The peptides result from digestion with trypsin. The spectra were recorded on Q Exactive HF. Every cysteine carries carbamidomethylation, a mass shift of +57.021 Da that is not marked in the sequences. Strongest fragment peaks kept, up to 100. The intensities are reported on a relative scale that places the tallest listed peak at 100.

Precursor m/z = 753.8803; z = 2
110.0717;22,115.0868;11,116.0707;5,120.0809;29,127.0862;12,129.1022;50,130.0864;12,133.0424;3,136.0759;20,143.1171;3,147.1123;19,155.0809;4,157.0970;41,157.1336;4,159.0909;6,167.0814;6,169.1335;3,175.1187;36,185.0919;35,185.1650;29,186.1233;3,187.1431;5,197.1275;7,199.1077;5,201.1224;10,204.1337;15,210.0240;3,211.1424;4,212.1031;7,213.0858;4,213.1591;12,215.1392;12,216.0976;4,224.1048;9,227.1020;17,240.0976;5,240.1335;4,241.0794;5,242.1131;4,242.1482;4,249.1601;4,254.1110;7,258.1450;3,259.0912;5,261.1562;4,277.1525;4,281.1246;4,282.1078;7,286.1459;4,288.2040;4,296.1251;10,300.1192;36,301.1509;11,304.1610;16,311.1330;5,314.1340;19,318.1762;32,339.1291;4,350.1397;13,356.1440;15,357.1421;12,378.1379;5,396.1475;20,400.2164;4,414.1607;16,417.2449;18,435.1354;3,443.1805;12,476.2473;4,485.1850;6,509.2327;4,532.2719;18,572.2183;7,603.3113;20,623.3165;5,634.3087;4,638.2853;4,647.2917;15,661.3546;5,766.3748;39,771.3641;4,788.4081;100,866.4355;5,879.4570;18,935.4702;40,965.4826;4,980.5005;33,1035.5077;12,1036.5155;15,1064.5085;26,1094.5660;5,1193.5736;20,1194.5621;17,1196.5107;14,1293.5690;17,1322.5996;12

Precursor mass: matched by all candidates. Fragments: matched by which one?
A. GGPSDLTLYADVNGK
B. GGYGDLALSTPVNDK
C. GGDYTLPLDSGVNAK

A, which is GGPSDLTLYADVNGK. Matched b and y ions per candidate: 11 for A, 1 for B and 1 for C.

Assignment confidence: probable, 90%
Peaks accounted for: 129.1022 = y1-18; 130.0864 = y1-17; 136.0759 = imm(Y); 147.1123 = y1; 186.1233 = y2-18; 204.1337 = y2; 212.1031 = b3; 224.1048 = GPS-18 internal; 242.1131 = GPS internal; 281.1246 = b4-18; 282.1078 = PSD-18 internal; 300.1192 = PSD internal; 301.1509 = y3-17; 318.1762 = y3; 357.1421 = GPSD internal; 396.1475 = b5-18; 400.2164 = y4-17; 414.1607 = b5; 417.2449 = y4; 509.2327 = b6-18; 532.2719 = y5; 603.3113 = y6; 766.3748 = y7; 879.4570 = y8; 980.5005 = y9
Likely co-fragmented peptide: SPEEEFPSGMLQR (2+), giving 175.1187 = y1; 185.0919 = b2; 314.1340 = b3; 572.2183 = b5; 788.4081 = y7; 935.4702 = y8; 1322.5996 = y11